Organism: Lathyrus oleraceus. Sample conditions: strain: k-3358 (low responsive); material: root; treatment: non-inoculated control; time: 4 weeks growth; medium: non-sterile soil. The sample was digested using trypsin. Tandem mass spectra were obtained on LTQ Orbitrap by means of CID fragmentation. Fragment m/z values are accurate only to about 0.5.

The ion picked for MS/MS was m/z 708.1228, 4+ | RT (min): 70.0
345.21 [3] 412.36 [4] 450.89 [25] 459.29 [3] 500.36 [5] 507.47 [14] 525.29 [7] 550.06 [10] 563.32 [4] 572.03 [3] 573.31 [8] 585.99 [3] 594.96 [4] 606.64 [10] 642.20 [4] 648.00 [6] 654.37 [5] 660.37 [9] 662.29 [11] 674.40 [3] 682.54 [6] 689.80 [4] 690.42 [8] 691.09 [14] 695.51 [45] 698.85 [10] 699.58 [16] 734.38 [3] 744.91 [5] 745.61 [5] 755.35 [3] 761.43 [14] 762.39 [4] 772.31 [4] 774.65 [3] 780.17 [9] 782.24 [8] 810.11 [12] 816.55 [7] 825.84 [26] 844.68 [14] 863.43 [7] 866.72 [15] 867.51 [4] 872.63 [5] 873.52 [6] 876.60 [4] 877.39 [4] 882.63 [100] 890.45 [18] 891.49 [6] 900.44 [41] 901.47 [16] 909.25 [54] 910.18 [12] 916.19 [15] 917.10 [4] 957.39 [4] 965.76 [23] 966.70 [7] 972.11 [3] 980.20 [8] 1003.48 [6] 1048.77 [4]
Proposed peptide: GKGILQHHQVIAEFEEIPEENRQK
P(correct): 99%
Modifications: none
Precursor error: +1.8 ppm
Explained intensity: 40%
Cleavages seen: 10 of 23
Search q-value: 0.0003
Precursor neutral mass: 2828.462 Da
Explained peaks: 450.89 (y7^2+), 507.47 (y8^2+), 550.06 (b10^2+), 606.64 (b11^2+ or b16^3+), 674.40 (y5), 699.58 (y17^3+), 734.38 (b7), 780.17 (b14^2+), 810.11 (y13^2+), 844.68 (b15^2+), 866.72 (y14^2+), 900.44 (y7), 901.47 (y7 isotope), 909.25 (b16^2+), 916.19 (y15^2+), 965.76 (b17^2+), 980.20 (y16^2+), 1048.77 (y17^2+)